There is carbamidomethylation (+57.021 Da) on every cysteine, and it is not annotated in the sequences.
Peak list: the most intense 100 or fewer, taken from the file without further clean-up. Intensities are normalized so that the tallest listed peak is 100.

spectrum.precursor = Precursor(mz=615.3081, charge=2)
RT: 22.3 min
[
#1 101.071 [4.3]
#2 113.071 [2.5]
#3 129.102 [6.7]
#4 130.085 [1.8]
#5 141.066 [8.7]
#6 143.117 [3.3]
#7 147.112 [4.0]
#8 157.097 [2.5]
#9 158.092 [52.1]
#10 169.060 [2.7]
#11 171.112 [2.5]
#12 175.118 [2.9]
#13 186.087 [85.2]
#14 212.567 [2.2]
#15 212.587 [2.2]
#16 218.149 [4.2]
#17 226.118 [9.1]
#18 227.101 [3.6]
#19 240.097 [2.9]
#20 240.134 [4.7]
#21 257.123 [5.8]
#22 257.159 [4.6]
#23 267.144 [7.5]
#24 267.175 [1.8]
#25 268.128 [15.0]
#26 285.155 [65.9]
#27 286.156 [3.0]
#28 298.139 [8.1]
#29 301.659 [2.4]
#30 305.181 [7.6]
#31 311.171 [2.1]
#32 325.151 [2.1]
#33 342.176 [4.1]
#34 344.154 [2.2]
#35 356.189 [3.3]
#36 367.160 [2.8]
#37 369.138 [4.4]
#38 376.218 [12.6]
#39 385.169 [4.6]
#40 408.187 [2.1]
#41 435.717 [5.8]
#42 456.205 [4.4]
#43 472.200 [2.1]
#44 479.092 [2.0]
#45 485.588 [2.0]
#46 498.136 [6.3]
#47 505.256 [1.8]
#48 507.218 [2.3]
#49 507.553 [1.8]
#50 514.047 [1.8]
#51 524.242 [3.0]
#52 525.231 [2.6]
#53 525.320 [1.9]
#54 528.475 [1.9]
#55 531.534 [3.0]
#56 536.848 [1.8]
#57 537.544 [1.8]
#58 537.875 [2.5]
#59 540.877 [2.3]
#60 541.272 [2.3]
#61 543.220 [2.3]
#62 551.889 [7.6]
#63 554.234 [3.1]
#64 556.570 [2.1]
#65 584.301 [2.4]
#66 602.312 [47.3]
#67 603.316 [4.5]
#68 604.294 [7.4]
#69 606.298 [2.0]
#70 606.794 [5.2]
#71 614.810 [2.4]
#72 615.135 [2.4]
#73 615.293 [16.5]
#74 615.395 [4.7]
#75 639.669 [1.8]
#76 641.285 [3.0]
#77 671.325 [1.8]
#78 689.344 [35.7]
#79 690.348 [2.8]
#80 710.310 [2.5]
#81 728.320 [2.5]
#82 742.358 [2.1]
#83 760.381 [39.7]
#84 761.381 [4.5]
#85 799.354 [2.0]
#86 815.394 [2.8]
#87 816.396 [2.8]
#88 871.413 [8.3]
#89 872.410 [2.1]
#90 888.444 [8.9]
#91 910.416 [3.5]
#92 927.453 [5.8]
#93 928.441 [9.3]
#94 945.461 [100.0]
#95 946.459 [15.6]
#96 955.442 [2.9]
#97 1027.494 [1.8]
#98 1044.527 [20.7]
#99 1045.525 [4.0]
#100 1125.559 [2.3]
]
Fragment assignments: y1 147.112, y2 218.149, y3 305.181, y4 376.218, y5 505.256, y6 602.312, y6++ 301.659, y7 689.344, y8 760.381, y9 888.444, y10 945.461, y11 1044.527, b2 186.087, b3 285.155, b4 342.176, b6 541.272, y1-H2O 129.102, y1-NH3 130.085, y6-H2O 584.301, y9-NH3 871.413, y9-H2O++ 435.717, y10-H2O 927.453, y10-NH3 928.441, y11-NH3 1027.494, b2-NH3 169.060, b3-H2O 267.144, b3-NH3 268.128, b4-NH3 325.151, b6-NH3 524.242, a2 158.092, a3 257.159, precursor-H2O++ 606.298, precursor-NH3++ 606.794, internal AV-CO 143.117, internal VG 157.097, internal AV 171.112, internal PE 227.101, internal GQA 257.123, internal PEA 298.139, internal GQAS 344.154, internal AVGQ 356.189, internal ASPE 385.169, internal PEASA 456.205, Imm-Q 101.071, b3 13C 286.156, y6 13C 603.316, y7 13C 690.348, y8 13C 761.381, y9-NH3 13C 872.410, y10 13C 946.459, y11 13C 1045.525
Rank 1: NAVGQASPEASAK
Confidence: 0.99
Modifications: none | Formula: C50H84N16O20 | Calculated mass: 1228.6048 Da | Precursor mass error: -2.5 ppm | Backbone bonds with an ion: 11 of 12 | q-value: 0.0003 | Source protein: Microtubule-associated tumor suppressor candidate 2 homolog (Mtus2, Q3UHD3) | Measured neutral mass: 1228.602 Da

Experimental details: Species in the dataset: Mus musculus and Rattus norvegicus. Recorded for this sample: material: brain plasma membrane-enriched fraction; genotype: TRPC1 knockout; treatment: affinity purification with anti-TRPC1 antibodies (1A+1B); extract: solubilised in ComplexioLyte CL-91. Proteins were digested with trypsin.